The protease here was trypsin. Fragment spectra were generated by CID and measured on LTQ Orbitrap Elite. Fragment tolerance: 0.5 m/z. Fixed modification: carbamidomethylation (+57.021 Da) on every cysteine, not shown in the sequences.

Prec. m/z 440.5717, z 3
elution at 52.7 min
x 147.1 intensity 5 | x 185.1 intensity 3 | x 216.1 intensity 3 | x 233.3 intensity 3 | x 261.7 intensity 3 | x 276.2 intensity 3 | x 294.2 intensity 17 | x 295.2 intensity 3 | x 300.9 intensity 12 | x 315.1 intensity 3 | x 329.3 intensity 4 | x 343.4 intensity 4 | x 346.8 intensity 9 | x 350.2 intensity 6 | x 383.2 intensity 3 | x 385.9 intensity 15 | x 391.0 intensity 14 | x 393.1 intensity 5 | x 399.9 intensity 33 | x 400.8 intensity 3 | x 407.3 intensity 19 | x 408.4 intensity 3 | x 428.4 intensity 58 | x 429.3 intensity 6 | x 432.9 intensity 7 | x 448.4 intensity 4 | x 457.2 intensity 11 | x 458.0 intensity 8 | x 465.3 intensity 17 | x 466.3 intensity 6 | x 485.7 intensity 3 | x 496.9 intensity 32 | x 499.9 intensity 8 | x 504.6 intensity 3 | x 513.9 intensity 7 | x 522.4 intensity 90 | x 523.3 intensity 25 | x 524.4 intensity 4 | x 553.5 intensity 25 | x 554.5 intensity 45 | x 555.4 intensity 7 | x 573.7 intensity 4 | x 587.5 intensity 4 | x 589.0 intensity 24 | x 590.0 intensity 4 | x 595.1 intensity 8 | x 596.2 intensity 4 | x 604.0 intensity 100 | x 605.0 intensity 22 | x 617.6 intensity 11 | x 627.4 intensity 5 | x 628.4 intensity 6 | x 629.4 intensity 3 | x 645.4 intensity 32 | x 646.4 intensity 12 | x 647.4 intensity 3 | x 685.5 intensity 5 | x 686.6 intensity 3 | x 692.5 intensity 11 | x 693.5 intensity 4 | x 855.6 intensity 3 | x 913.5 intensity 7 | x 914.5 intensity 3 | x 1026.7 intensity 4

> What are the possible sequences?
IVHDYK[+42.0106]DIFK
Confidence: 99%

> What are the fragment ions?
- a2, 185.1
- b4^2, 233.3
- y4^2, 261.7
- y2-18, 276.2
- y2, 294.2
- y5^2, 346.8
- b3, 350.2
- b6-18^2, 391.0
- b6^2, 399.9
- y3, 407.3
- y3 isotope, 408.4
- y6^2, 428.4
- b7^2, 457.2
- b4, 465.3
- b4 isotope, 466.3
- y7^2, 485.7
- b8^2, 513.9
- y4, 522.4
- y4 isotope, 523.3
- y8^2, 554.5
- b9^2, 587.5
- y9^2, 604.0
- b5, 628.4
- y5, 692.5
- y5 isotope, 693.5
- y6, 855.6
- b7, 913.5
- b7 isotope, 914.5
- b8, 1026.7

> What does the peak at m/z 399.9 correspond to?
m/z 399.9 is identified as b6^2, representing the first 6 residues (IVHDYK), charge 2+.

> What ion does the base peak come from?
The peak at m/z 604.0 is assigned to y9^2, which represents the last 9 residues (VHDYKDIFK), charge 2+.

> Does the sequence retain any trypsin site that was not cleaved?
Zero missed sites.

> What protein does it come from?
Histone acetyltransferase p300 (EP300, Q09472), residues 1479 to 1488.